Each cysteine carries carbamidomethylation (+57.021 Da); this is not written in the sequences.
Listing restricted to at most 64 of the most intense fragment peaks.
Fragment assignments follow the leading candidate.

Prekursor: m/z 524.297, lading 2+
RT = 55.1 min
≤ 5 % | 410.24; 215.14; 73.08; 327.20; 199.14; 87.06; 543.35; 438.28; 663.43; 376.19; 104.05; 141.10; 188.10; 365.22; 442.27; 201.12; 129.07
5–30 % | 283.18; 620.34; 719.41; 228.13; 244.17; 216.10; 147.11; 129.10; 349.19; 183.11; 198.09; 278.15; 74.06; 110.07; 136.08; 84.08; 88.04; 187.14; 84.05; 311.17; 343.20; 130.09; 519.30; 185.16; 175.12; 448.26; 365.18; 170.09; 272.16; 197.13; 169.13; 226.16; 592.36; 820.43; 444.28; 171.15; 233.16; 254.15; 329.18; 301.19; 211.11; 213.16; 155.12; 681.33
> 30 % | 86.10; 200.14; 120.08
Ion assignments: 147.11 = y1; 278.15 = y2; 349.19 = y3; 448.26 = y4; 519.30 = y5; 620.34 = y6; 719.41 = y7; 216.10 = b3; 329.18 = b4; 129.10 = y1-H2O; 130.09 = y1-NH3; 198.09 = b3-H2O; 311.17 = b4-H2O; 410.24 = b5-H2O; 87.06 = a2; 188.10 = a3; 301.19 = a4; 254.15 = int GTL-H2O; 272.16 = int GTL; 343.20 = int TAVA; 74.06 = T immonium; 84.08 = K-NH3 immonium; 86.10 = L/I immonium; 104.05 = M immonium
Assignment: GGTLVTAVAMK
Estimated confidence: firm
Competing matches: none
Theoretical neutral mass: 1046.5794 Da; Explained intensity: 48%; Backbone bonds with an ion: 8 of 10; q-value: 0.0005; Protein match: Complement component C9 (A0A8C4F532); Protein's organism: Dicentrarchus labrax; Precursor neutral mass: 1046.579 Da

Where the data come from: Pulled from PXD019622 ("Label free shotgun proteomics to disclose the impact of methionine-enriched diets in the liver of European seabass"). The sample material stems from Dicentrarchus labrax. Recorded for this sample: material: liver; time: 85 days of feeding. Enzyme: trypsin. Source instrument: Q Exactive.